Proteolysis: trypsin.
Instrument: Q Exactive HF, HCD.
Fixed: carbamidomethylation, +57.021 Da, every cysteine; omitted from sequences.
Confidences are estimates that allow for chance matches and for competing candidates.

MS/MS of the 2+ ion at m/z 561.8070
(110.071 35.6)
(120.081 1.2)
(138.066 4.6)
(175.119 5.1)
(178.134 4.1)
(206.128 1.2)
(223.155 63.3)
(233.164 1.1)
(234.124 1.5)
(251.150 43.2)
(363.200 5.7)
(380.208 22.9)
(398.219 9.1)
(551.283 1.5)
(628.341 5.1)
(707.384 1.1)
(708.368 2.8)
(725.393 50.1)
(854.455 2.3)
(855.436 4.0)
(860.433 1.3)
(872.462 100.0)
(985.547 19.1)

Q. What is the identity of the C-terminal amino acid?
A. The residue is arginine (R).

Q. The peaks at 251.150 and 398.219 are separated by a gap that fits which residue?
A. A residue mass of 147.068, that of phenylalanine (F), matches the observed gap of 147.069.

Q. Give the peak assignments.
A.
- y7, 872.46
- a2, 223.16
- y6, 725.39
- b2, 251.15
- imm(H), 110.07
- b3-18, 380.21
- y8, 985.55
- b3, 398.22
- y6^2, 363.20
- y5, 628.34
- y1, 175.12
- y7-17, 855.44
- y6-17, 708.37
- y7-18, 854.46
- internal PPNLE, 551.28
- imm(F), 120.08
- y6-18, 707.38

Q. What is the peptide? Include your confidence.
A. HIFPPNLER
Estimated confidence: firm
Other contenders: nothing close

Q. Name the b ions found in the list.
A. b2 and b3.

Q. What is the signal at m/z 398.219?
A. m/z 398.219 is labelled b3, which refers to the first 3 residues (HIF), charge 1+.